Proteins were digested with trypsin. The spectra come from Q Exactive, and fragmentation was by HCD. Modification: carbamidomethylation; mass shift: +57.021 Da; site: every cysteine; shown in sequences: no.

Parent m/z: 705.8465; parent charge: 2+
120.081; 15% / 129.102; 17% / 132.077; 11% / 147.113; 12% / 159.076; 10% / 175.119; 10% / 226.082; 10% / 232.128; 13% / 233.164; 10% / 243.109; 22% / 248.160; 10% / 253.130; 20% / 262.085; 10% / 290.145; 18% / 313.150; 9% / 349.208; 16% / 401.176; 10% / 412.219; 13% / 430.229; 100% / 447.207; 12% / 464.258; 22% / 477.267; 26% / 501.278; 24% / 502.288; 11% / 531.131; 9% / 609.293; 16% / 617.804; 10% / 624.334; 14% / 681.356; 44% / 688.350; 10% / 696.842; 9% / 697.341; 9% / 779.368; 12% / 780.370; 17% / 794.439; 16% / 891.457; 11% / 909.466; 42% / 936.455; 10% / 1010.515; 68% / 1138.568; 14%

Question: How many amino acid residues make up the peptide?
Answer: It contains 14 residues.

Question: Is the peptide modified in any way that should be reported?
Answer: Yes, it has formylation on S6.

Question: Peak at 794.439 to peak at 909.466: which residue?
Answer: The match is serine (S) with formylation: gap 115.027, residue mass 115.027.

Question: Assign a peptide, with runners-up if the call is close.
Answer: ASNQTS(fo)LGFGATTK, probability 0.90

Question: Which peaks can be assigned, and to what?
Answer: y10 (1010.515) | y7 (681.356) | y9 (909.466) | y5 (477.267) | NQ internal (243.109) | y1-H2O (129.102) | y3 (349.208) | y8 (794.439) | F immonium (120.081) | y11 (1138.568) | y6 (624.334) | y1 (147.113) | y9-H2O (891.457) | y12-H2O(2+) (617.804) | b4 (401.176) | y2 (248.160) | b2 (159.076) | precursor-H2O(2+) M+1 (697.341) | precursor-H2O(2+) (696.842)

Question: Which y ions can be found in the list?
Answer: y1, y2, y3, y5, y6, y7, y8, y9, y10 and y11.

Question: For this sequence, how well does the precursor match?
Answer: With a calculated m/z of 705.8466, the error comes to -0.2 ppm.

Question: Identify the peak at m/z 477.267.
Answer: m/z 477.267 is identified as y5, representing the last 5 residues (GATTK), charge 1+.